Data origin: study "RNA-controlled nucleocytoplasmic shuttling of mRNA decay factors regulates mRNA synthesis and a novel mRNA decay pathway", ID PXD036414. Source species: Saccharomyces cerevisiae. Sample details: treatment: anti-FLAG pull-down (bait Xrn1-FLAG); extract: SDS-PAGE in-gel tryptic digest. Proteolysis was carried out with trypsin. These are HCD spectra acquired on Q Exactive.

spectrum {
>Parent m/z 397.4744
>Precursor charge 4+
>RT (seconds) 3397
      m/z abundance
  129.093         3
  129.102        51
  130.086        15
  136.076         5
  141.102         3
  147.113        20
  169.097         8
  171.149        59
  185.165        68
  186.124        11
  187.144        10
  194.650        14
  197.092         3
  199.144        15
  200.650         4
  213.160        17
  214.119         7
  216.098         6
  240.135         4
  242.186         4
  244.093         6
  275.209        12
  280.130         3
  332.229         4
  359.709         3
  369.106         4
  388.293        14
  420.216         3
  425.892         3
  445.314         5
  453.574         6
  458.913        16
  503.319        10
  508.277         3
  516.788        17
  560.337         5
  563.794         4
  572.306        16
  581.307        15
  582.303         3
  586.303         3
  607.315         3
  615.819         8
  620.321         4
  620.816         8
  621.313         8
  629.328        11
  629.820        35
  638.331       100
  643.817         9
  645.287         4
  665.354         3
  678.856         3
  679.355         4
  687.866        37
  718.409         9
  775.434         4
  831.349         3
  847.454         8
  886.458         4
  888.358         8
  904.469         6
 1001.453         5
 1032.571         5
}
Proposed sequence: IVVNEKE(cam)SQDLKK
Estimated probability: 0.35
Could also be: IVVNEK(cam)ESQDLKK - 0.35
The doubt is over which residue is modified.
Measured neutral mass: 1585.868 Da
Assigned peaks under the best match: y1-H2O 129.102, y1-NH3 130.086, y1 147.113, int(VV-CO) 171.149, a2 185.165, int(VN-CO) 186.124, y3++ 194.650, int(VV) 199.144, b2 213.160, int(VN) 214.119, int(SQ) 216.098, int(LK) 242.186, int(NE) 244.093, y2 275.209, y6++ 359.709, y3 388.293, y10+++ 425.892, y11+++ 458.913, y4 503.319, y8-NH3++ 508.277, y8++ 516.788, y9-H2O++ 572.306, y9++ 581.307, y10-H2O++ 629.328, y10-NH3++ 629.820, y10++ 638.331, y11-H2O++ 678.856, y11-NH3++ 679.355, y11++ 687.866, y6 718.409, y7-H2O 886.458, y7 904.469, y8 1032.571